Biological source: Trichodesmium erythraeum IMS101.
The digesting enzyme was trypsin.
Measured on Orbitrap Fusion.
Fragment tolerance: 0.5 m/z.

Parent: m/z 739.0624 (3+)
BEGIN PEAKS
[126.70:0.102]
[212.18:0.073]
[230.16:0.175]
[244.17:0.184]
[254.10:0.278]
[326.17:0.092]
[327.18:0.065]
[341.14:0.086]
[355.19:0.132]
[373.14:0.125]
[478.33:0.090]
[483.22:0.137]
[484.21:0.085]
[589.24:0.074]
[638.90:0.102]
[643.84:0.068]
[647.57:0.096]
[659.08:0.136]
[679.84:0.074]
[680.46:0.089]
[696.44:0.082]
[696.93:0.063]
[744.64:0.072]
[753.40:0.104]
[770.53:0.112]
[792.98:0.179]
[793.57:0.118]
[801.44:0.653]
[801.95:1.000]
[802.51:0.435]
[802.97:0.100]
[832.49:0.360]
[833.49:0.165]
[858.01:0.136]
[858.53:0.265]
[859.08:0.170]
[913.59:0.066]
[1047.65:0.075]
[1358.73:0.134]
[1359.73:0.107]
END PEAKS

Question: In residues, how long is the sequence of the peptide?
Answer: A total of 19 residues.

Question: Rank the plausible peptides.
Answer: [Acetyl]-TQTQIPLDTQSKPEKPHPK (99%)

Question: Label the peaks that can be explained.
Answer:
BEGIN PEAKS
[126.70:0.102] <unassigned>
[212.18:0.073] <unassigned>
[230.16:0.175] <unassigned>
[244.17:0.184] <y2>
[254.10:0.278] <b2-H2O>
[326.17:0.092] <unassigned>
[327.18:0.065] <unassigned>
[341.14:0.086] <unassigned>
[355.19:0.132] <b3-H2O>
[373.14:0.125] <b3>
[478.33:0.090] <y4>
[483.22:0.137] <b4-H2O>
[484.21:0.085] <unassigned>
[589.24:0.074] <y5-NH3>
[638.90:0.102] <y11++>
[643.84:0.068] <unassigned>
[647.57:0.096] <unassigned>
[659.08:0.136] <unassigned>
[679.84:0.074] <unassigned>
[680.46:0.089] <unassigned>
[696.44:0.082] <y12++>
[696.93:0.063] <unassigned>
[744.64:0.072] <unassigned>
[753.40:0.104] <y13++>
[770.53:0.112] <unassigned>
[792.98:0.179] <unassigned>
[793.57:0.118] <unassigned>
[801.44:0.653] <y14++>
[801.95:1.000] <unassigned>
[802.51:0.435] <unassigned>
[802.97:0.100] <unassigned>
[832.49:0.360] <y7>
[833.49:0.165] <y7 isotope>
[858.01:0.136] <y15++>
[858.53:0.265] <unassigned>
[859.08:0.170] <unassigned>
[913.59:0.066] <unassigned>
[1047.65:0.075] <y9>
[1358.73:0.134] <unassigned>
[1359.73:0.107] <unassigned>
END PEAKS

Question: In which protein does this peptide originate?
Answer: Cytochrome c oxidase subunit 1 (Tery_1778, Q114N7), residues 2 to 20.

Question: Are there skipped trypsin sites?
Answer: It has none.